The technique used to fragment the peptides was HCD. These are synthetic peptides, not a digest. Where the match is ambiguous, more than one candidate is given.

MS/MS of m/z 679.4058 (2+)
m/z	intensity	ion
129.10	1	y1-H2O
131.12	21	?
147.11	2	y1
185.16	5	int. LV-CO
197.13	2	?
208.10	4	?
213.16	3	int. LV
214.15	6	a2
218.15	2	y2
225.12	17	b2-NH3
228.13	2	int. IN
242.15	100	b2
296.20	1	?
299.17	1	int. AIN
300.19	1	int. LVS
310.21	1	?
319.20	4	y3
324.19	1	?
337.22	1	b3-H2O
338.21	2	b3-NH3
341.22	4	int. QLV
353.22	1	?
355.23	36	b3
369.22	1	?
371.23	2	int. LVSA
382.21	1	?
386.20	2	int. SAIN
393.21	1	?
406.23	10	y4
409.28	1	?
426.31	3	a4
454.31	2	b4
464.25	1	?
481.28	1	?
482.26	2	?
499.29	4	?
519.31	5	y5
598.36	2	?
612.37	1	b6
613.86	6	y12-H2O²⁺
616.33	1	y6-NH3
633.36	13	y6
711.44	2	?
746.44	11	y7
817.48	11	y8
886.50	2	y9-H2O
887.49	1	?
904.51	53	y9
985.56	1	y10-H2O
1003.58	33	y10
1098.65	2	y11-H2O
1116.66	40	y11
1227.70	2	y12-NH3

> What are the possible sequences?
LQLVSAINLSTAK
Reliability: secure, 99%

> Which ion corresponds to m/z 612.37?
The peak at m/z 612.37 comes from b6, that is, the first 6 residues (LQLVSA), charge 1+.

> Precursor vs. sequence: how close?
A theoretical m/z of 679.4061 puts the error at -0.5 ppm.

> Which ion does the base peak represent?
Ion: b2. m/z: 242.15. Corresponds to the first 2 residues (LQ), charge 1+.